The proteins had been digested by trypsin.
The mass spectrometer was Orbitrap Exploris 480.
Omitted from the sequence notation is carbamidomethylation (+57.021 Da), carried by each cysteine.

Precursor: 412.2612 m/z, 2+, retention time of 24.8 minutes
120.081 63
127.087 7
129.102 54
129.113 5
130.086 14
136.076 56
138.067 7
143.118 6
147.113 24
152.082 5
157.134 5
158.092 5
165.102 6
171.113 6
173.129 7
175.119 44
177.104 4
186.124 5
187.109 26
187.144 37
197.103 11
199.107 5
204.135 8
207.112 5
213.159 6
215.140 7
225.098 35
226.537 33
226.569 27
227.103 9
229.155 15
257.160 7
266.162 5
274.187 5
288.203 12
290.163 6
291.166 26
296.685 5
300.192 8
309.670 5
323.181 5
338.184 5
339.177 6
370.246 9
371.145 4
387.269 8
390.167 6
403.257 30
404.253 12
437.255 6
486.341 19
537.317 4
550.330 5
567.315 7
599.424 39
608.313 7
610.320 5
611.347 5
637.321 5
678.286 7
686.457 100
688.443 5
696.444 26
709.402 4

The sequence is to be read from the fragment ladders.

Precursor m/z = 412.2612, charge = 2+, neutral mass = 822.508 Da.

Stepping through the y ions from the C-terminus, beginning from water plus a proton (19.018):
y1 175.119: +156.101 = R
y2 274.187: +99.068 = V
y3 387.269: +113.082 = L/I
y4 486.341: +99.072 = V
y5 599.424: +113.083 = L/I
y6 686.457: +87.033 = S
How far from the last y ion to MH+? 137.06 = H

Take a proton (1.007) as the start and read the b series from the N-terminus:
b2 225.098: +224.091 = possibly H + S (order not shown)
b3 338.184: +113.086 = L/I
b4 437.255: +99.071 = V
b5 550.330: +113.075 = L/I
Step from the final b ion to the whole peptide (MH+ - H2O): 255.17 = possibly R + V (order not shown)

Match: HSIVLVR, calculated mass 822.508 Da. Telling L from I takes more than these masses.

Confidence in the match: near certain, 99%
Matched peaks: imm R (129.113), y1-NH3 (158.092), y1 (175.119), a2 (197.103), b2 (225.098), y2-NH3 (257.160), y2 (274.187), internal-SIV (300.192), b3 (338.184), y3-NH3 (370.246), y3 (387.269), parent-H2O(2+) (403.257), b4 (437.255), y4 (486.341), b5 (550.330), y5 (599.424), y6 (686.457)